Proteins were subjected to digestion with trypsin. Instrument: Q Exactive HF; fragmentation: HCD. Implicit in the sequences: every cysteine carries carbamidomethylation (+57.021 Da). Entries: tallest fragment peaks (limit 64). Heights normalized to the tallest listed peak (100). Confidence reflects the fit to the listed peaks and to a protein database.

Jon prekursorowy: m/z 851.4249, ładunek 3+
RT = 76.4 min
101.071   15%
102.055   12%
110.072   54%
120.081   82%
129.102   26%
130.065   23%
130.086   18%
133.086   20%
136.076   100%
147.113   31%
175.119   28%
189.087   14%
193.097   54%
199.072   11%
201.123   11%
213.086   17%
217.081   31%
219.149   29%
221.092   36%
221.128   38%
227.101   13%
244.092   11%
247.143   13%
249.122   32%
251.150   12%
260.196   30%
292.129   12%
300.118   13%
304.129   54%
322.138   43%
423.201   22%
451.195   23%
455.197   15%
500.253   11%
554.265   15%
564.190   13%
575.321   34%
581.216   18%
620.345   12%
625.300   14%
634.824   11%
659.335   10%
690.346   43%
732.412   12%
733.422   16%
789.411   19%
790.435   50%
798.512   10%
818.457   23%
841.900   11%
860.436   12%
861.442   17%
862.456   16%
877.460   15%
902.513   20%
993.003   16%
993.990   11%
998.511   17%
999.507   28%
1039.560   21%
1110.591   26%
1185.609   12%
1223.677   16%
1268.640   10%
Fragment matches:
m/z 136.076: Y immonium
m/z 120.081: F immonium
m/z 193.097: a2
m/z 110.072: H immonium
m/z 304.129: b3-H2O
m/z 690.346: y5
m/z 322.138: b3
m/z 221.128: TF-CO internal
m/z 221.092: b2
m/z 575.321: y4
m/z 249.122: TF internal
m/z 217.081: SE internal
m/z 147.113: y1
m/z 260.196: y2
m/z 219.149: FV-CO internal
m/z 129.102: y1-H2O
m/z 1110.591: y9
m/z 451.195: b4-H2O
m/z 1039.560: y8
m/z 902.513: y7
m/z 789.411: y6
m/z 130.086: y1-NH3
m/z 1223.677: y10
m/z 993.003: y17++
m/z 189.087: SE-CO internal
m/z 247.143: FV internal
m/z 102.055: E immonium
m/z 251.150: HL internal
m/z 199.072: SE-H2O internal
Suggested sequence: GYTFVSETDTEVIAHLVN(deam)WELK
Confidence in the match: confident
PTMs: deamidation on N18
Formula: C117H174N26O38
Matched intensity: 62%
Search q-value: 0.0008
Order not fixed by the main ion series: G1-Y2, F4-V5, S6-V12, W19-E20